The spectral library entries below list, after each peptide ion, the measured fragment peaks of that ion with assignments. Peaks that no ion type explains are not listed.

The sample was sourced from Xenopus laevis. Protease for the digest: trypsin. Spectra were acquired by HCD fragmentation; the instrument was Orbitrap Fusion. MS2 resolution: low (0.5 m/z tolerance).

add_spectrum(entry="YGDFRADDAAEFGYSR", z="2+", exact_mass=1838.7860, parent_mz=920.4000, peaks={753.0: (999, "y13^2"), 940.3: (171, "b8"), 900.3: (170, "y8"), 1015.6: (165, "y9"), 629.5: (124, "y5"), 612.4: (116, "y5-NH3"), 693.1: (81, "b6-NH3"), 1415.6: (66, "b13"), 1211.5: (55, "b11"), 175.1: (54, "y1"), 1201.5: (47, "y11")})
How sure: 99%

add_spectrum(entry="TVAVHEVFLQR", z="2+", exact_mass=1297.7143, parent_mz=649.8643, peaks={464.9: (999, "y7^2"), 928.5: (997, "y7"), 791.4: (720, "y6"), 272.1: (714, "b3"), 173.1: (615, "a2"), 929.5: (574, "y7 isotope"), 201.1: (453, "b2"), 1098.6: (447, "y9"), 662.4: (407, "y5"), 549.9: (394, "y9^2"), 1099.5: (355, "y9 isotope"), 792.3: (300, "y6 isotope"), 175.1: (238, "y1"), 563.3: (222, "y4"), 663.3: (211, "y5 isotope"), 514.4: (186, "y8^2"), 1027.5: (164, "y8"), 508.2: (138, "b5"), 303.2: (122, "y2"), 1028.5: (110, "y8 isotope")})
How sure: 99%